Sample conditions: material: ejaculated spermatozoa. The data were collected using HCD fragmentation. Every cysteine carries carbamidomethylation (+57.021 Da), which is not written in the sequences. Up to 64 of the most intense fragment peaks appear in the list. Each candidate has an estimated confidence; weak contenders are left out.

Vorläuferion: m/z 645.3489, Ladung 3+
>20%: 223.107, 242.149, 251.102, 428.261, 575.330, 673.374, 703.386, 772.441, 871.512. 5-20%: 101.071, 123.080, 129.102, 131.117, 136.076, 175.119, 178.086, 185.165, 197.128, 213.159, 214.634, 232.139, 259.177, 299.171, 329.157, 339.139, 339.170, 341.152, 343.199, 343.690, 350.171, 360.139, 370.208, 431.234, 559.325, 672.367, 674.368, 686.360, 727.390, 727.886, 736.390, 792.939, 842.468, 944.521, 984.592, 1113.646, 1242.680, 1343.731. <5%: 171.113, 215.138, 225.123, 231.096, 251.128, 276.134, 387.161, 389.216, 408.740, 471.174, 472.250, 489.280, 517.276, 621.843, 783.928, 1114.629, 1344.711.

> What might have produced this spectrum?
SYVLQTEELVVNKQQR [99%]

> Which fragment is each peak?
175.119: y1 | 431.234: y3 | 559.325: y4 | 673.374: y5 | 772.441: y6 | 871.512: y7 | 984.592: y8 | 1113.646: y9 | 1242.680: y10 | 621.843: y10++ | 1343.731: y11 | 672.367: y11++ | 736.390: y12++ | 792.939: y13++ | 842.468: y14++ | 251.102: b2 | 350.171: b3 | 727.390: y12-H2O++ | 727.886: y12-NH3++ | 783.928: y13-H2O++ | 223.107: a2 | 185.165: int(VL-CO) | 213.159: int(VL) | 231.096: int(TE) | 242.149: int(LQ) | 343.199: int(LQT) | 360.139: int(TEE) | 101.071: immonium Q | 136.076: immonium Y

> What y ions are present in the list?
y1, y3, y4, y5, y6, y7, y8, y9, y10, y11, y12, y13 and y14.

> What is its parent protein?
Semenogelin-2 (SEMG2, Q02383), residues 193 to 208.

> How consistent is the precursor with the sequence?
Error -1.0 ppm vs. calculated m/z 645.3496.